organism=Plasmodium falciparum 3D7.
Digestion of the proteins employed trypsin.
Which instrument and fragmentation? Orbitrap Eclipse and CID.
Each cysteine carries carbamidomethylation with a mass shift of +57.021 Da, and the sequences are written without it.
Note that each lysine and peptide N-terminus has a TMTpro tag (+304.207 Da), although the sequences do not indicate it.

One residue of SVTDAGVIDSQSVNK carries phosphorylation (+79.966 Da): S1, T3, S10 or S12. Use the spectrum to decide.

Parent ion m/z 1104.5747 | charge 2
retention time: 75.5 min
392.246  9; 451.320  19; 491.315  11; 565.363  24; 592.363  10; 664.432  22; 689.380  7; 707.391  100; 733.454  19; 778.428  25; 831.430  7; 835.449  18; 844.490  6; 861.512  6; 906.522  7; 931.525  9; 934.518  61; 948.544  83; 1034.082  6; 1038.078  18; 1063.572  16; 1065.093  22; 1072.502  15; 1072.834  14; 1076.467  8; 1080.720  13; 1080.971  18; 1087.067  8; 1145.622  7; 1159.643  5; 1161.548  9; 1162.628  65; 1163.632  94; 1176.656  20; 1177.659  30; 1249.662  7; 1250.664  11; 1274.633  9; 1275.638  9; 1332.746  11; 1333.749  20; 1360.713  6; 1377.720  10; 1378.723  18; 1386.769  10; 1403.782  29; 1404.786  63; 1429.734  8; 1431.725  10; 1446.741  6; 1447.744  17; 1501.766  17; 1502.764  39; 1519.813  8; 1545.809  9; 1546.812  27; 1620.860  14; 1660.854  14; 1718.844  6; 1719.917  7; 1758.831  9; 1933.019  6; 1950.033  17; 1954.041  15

Agreement with y4 at 831.430, b10 at 1249.662 and b11 at 1377.720 is found for S12 but not for S10. Take b4 at 707.391, b7 at 934.518 and b9 at 1162.628: this evidence fits S12 and not T3. The observation of b4 at 707.391, b7 at 934.518 and b9 at 1162.628 is consistent with S12 and inconsistent with S1. Localized to S12: SVTDAGVIDSQS[+79.9663]VNK.

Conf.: 0.99
Assigned peaks: b1 = 392.246; y1 = 451.320; b2 = 491.315; y2 = 565.363; b3 = 592.363; y3 = 664.432; b4-H2O = 689.380; b4 = 707.391; y4-H3PO4 = 733.454; b5 = 778.428; y4 = 831.430; b6 = 835.449; y5-H3PO4 = 861.512; a7 = 906.522; b7 = 934.518; y6-H3PO4 = 948.544; y7-H3PO4 = 1063.572; y7 = 1161.548; b9 = 1162.628; y8-H3PO4 = 1176.656; b10 = 1249.662; y8 = 1274.633; y8 isotope = 1275.638; y10-H3PO4 = 1332.746; b11 = 1377.720; y11-H3PO4 = 1403.782; b12-H3PO4 = 1446.741; y11 = 1501.766; b13-H3PO4 = 1545.809